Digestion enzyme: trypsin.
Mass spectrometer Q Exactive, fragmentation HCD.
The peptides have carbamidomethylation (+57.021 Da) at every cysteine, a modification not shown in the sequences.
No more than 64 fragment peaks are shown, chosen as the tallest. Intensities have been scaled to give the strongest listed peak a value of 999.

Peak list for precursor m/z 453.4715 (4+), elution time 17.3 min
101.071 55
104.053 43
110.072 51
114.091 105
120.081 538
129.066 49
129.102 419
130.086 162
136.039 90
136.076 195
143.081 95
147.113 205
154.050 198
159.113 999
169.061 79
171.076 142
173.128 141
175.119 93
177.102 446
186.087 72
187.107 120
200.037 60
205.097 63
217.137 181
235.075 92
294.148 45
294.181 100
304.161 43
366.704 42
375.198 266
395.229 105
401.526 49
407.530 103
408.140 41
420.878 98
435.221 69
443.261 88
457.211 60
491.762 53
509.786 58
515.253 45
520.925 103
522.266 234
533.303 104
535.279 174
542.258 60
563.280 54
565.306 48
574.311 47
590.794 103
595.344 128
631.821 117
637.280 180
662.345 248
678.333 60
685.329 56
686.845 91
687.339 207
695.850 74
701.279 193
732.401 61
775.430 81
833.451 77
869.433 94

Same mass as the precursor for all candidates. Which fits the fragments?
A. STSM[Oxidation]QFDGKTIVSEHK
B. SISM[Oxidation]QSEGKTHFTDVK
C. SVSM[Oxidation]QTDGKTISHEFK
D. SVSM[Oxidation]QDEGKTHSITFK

Answer D: SVSM[Oxidation]QDEGKTHSITFK.

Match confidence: almost certain, 99%
Peak assignments: y_1 at 147.11 | y_2 at 294.18 | y_3 at 395.23 | y_5 at 595.34 | y_6 at 732.40 | y_6^2+ at 366.70 | y_7 at 833.45 | y_9^2+ at 509.79 | y_10^2+ at 574.31 | y_11^2+ at 631.82 | y_12^2+ at 695.85 | y_14^3+ at 542.26 | b_2 at 187.11 | y_1-18 at 129.10 | y_1-17 at 130.09 | y_10-18^2+ at 565.31 | y_12-18^2+ at 686.85 | y_12-17^2+ at 687.34 | a_2 at 159.11 | immonium Q at 101.07 | immonium M at 104.05 | immonium H at 110.07 | immonium F at 120.08